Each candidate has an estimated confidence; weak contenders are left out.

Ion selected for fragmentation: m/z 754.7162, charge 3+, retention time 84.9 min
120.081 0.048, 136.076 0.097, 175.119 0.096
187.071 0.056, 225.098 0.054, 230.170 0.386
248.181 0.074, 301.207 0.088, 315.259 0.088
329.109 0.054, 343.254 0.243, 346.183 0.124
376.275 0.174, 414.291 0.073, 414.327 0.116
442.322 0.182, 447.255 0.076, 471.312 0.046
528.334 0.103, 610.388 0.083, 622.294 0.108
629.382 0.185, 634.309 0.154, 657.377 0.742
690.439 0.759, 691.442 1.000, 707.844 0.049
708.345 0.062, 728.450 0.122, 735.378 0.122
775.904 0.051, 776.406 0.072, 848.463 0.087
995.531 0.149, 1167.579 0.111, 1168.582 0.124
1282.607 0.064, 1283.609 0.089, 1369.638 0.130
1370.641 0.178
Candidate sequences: {"(+229.16)-AIGGEVHSDGDFLLFEGNR": 0.99}
Mods: a TMT 6/10/11-plex tag on the N-terminus
Precursor error: -0.5 ppm
Share of listed intensity explained: 51%
Fragment annotation:
imm F 120.081
y1 175.119
cleaved tag 230.170
b1 301.207
y3 346.183
b2 414.291
b7++ 447.255
b3 471.312
b4 528.334
y5 622.294
a5 629.382
b11++ 634.309
b5 657.377
b12++ 707.844
b12++ iso1 708.345
y6 735.378
y7 848.463
y8 995.531
y10 1167.579
y10 iso1 1168.582
y11 1282.607
y11 iso1 1283.609
y12 1369.638
y12 iso1 1370.641

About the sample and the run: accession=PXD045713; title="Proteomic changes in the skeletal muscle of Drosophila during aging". The sample was prepared from Drosophila melanogaster. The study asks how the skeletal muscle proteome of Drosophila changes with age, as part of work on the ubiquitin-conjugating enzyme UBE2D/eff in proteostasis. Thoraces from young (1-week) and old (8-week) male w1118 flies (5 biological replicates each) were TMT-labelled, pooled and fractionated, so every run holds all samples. Recorded for this sample: run type: fraction series; strain: w1118; material: thorax (skeletal muscle), male; mixed conditions: age 1 week and 8 weeks; fraction: 13. Enzymatic digestion was performed using trypsin. Fragmentation by HCD; spectra measured on Orbitrap Fusion.